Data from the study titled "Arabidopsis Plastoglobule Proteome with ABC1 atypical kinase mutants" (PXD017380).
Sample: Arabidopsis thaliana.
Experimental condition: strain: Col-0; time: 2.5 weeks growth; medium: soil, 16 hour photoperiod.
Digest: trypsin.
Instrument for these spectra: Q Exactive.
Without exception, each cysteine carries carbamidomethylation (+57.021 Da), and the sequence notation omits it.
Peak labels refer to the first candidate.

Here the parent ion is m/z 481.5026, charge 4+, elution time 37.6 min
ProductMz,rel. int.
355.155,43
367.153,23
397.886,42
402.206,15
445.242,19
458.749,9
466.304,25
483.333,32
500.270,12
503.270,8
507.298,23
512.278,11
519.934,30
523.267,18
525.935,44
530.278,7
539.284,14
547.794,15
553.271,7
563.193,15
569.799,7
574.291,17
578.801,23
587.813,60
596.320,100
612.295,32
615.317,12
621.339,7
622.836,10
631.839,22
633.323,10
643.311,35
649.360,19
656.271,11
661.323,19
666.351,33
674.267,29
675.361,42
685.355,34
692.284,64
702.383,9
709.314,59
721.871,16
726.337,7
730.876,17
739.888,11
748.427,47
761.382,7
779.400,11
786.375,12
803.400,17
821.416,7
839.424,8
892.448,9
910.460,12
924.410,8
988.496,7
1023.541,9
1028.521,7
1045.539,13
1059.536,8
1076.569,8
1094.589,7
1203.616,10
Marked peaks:
* 596.320 = y11²⁺
* 587.813 = y11-NH3²⁺
* 709.314 = y6-NH3
* 355.155 = y6-NH3²⁺
* 675.361 = y13²⁺
* 643.311 = b6-H2O
* 666.351 = y13-H2O²⁺
* 612.295 = y5
* 466.304 = internal-PALAL
* 631.839 = y12²⁺
* 445.242 = b4
* 661.323 = b6
* 730.876 = y14-H2O²⁺
* 574.291 = b5
* 547.794 = y10²⁺
* 539.284 = y10-NH3²⁺
* 910.460 = y8
* 512.278 = y9²⁺
* 739.888 = y14²⁺
* 779.400 = y15-H2O²⁺
* 622.836 = y12-H2O²⁺
* 633.323 = a6
* 1023.541 = y9
* 892.448 = y8-H2O
* 839.424 = y7
* 503.270 = y9-H2O²⁺
* 1076.569 = y10-H2O
* 821.416 = y7-H2O
* 1094.589 = y10
* 726.337 = y6
Top hit: LYAPESAPALALNAQIEK with an aluminium ion in place of three protons (+23.958 Da); the site is not settled
Certainty: 0.90
Neutral mass: 1921.981 Da